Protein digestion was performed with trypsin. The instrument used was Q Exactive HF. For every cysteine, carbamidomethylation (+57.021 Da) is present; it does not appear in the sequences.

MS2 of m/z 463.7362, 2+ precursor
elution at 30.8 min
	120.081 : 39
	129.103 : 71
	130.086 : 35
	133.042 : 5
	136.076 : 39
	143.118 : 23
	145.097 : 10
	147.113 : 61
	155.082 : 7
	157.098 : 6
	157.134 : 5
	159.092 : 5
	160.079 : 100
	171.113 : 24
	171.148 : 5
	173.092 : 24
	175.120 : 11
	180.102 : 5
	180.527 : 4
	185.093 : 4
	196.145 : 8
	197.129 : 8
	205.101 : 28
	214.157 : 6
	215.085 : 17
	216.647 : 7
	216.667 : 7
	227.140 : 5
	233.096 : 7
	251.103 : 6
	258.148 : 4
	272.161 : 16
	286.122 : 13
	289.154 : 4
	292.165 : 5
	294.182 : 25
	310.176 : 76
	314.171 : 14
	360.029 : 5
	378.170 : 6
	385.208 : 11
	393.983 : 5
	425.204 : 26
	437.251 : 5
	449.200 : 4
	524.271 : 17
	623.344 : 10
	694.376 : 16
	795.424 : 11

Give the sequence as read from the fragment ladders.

The neutral mass is 925.458 Da for the 2+ precursor at m/z 463.7362.

y ladder (C-terminus first), start = water + proton (19.018):
y1 147.113: +128.095 = K
y2 310.176: +163.063 = Y
y3 425.204: +115.028 = D
y4 524.271: +99.067 = V
y5 623.344: +99.073 = V
y6 694.376: +71.032 = A
y7 795.424: +101.048 = T
Beyond the last y ion, up to the whole peptide (MH+): 131.04 = M

Sequence matched: MTAVVDYK (theoretical mass 925.458 Da).

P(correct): 0.99
What each peak is: 310.176 y2; 129.103 y1-H2O; 147.113 y1; 136.076 imm. Y; 130.086 y1-NH3; 205.101 a2; 425.204 y3; 171.113 AV internal; 173.092 TA internal; 143.118 AV-CO internal; 215.085 b2-H2O; 524.271 y4; 272.161 TAV internal; 694.376 y6; 314.171 VVD internal; 286.122 b3-H2O; 795.424 y7; 385.208 AVVD internal; 145.097 TA-CO internal; 623.344 y5; 233.096 b2; 155.082 TA-H2O internal; 292.165 y2-H2O